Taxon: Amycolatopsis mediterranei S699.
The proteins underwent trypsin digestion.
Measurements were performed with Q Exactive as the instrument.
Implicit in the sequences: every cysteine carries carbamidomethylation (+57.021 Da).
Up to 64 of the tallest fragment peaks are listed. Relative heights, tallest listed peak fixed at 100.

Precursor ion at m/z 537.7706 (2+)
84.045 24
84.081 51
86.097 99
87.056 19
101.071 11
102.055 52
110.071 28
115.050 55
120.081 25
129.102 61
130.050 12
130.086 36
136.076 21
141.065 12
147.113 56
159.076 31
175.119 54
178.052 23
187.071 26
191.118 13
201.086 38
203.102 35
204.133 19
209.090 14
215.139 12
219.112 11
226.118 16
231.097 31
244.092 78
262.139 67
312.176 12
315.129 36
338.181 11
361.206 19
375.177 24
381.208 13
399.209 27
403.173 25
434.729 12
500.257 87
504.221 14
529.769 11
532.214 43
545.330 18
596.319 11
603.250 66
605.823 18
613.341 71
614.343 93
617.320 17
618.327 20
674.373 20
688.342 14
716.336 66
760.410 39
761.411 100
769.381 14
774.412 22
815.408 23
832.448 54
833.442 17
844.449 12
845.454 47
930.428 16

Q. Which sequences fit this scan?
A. GGEAFLTSHR
Reliability: high

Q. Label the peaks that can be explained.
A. immonium E-H2O = 84.045, immonium L/I = 86.097, a2 = 87.056, immonium E = 102.055, immonium H = 110.071, b2 = 115.050, immonium F = 120.081, y1 = 175.119, b3 = 244.092, y2 = 312.176, b4 = 315.129, y3 = 399.209, y4 = 500.257, y5-NH3 = 596.319, y5 = 613.341, y6 = 760.410